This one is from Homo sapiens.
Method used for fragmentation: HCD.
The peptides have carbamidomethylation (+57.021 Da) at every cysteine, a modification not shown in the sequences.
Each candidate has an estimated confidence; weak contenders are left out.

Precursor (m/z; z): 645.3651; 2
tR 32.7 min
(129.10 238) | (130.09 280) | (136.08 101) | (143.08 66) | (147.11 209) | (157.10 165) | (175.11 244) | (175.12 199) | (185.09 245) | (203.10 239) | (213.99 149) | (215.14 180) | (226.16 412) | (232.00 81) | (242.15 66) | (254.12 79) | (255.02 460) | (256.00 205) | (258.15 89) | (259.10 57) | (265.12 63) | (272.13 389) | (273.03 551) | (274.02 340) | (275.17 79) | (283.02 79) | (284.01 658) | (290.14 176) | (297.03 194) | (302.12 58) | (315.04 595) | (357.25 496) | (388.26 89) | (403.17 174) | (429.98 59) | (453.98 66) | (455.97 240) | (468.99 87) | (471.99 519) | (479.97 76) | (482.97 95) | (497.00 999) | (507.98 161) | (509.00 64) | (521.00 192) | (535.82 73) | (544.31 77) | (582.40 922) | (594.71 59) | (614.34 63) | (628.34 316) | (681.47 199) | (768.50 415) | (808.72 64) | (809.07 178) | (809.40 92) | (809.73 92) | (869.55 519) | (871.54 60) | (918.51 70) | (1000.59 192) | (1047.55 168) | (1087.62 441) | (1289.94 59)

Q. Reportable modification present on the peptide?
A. Nope.

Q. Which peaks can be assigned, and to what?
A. 147.11 = y(1) +K | 357.25 = y(3) +PL | 582.40 = y(5) +PK | 681.47 = y(6) +V | 768.50 = y(7) +S | 869.55 = y(8) +T | 1000.59 = y(9) +M | 1087.62 = y(10) +S | 544.31 = y(10)²⁺ | 203.10 = b(2) +TT | 290.14 = b(3) +S | 129.10 = y(1)-H2O | 130.09 = y(1)-NH3 | 185.09 = b(2)-H2O | 272.13 = b(3)-H2O | 403.17 = b(4)-H2O | 175.11 = a(2)

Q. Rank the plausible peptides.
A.
* TTSMTSVPKPLK, 0.99